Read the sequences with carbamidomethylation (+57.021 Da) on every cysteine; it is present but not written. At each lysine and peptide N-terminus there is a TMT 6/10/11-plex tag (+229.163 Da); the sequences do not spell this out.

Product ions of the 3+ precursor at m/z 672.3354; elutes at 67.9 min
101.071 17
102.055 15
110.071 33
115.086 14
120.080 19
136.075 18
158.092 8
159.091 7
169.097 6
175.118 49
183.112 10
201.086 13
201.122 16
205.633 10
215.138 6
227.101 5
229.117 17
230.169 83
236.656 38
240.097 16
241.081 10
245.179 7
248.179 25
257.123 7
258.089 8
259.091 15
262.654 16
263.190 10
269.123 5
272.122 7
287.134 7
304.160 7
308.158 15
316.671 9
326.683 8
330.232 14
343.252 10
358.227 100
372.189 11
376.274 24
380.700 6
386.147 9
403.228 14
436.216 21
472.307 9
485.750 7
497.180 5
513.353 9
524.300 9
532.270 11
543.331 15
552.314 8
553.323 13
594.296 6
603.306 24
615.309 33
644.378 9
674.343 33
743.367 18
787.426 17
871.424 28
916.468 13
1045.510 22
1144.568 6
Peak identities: 358.23 -> b(1); 230.17 -> whole tag; 175.12 -> y(1); 615.31 -> b(3); 674.34 -> y(6); 871.42 -> b(5); 603.31 -> y(5); 1045.51 -> y(9); 743.37 -> b(4); 787.43 -> y(7); 101.07 -> immonium Q; 102.06 -> immonium E; 403.23 -> y(3); 330.23 -> a(1); 916.47 -> y(8); 532.27 -> y(4); 386.15 -> PCQ internal; 158.09 -> y(1)-NH3; 272.12 -> AAE internal; 287.13 -> y(2)-NH3; 304.16 -> y(2); 1144.57 -> y(10)
Peptide: QPCQQVEELAAEVER (confidence 0.99)
Modifications: only the fixed ones
Elemental formula: C81[13C]4H140N23[15N]O30S
Error: -7.4 ppm
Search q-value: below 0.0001
Organism: Mus musculus
Precursor neutral mass: 2013.984 Da
Residues the ladder does not order: P2-C3

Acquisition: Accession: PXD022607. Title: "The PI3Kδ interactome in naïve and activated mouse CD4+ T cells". Source organism: Mus musculus. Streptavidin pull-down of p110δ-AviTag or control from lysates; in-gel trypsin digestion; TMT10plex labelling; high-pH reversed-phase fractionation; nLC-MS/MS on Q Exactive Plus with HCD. Sample details: material: CD4+ T cell blasts; extract: streptavidin affinity purification; mixed: p110δ-AviTag vs control pull-down, unstimulated vs TCR-stimulated. The digestion used trypsin. For these measurements the instrument was Q Exactive Plus and fragmentation was done by HCD.